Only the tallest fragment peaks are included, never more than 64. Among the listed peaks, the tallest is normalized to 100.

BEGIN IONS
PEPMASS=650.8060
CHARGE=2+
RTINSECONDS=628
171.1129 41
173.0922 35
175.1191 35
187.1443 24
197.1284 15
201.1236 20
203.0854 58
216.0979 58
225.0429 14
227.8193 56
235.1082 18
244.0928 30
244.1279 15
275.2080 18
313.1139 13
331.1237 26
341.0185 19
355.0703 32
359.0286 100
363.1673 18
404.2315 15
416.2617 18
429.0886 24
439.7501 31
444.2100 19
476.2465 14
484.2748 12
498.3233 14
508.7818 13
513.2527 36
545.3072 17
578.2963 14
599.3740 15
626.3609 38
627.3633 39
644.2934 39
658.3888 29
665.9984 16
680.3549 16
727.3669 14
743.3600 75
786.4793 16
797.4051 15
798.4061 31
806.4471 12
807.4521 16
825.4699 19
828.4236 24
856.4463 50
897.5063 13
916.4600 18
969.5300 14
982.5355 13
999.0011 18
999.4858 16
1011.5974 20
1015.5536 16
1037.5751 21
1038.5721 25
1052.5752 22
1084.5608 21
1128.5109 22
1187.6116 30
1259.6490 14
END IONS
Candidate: TAEGDFYALDAK
Probability: 90%
Molecular formula: C58H85N13O21
Theoretical neutral mass: 1299.5983 Da
Precursor error: -0.7 ppm
Share of listed intensity explained: 7%
Source protein: Succinate--CoA ligase [ADP-forming] subunit beta (sucC, Q9PHY1)
Organism: Campylobacter jejuni
Observed mass: 1299.597 Da
Annotated peaks:
- 173.0922: b2
- 201.1236: y2-NH3
- 680.3549: y6
- 999.4858: y9
- 1128.5109: y10
Likely interfering peptide: LGADFVYGGTKTEAGNGGDKLEAVAR [z=4] - b2 171.1129, y1 175.1191, y4 416.2617, y5 545.3072, y6 658.3888, y7 786.4793, y10 1015.5536

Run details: Proteins were cut into peptides with trypsin. Data were collected on Orbitrap Exploris 240.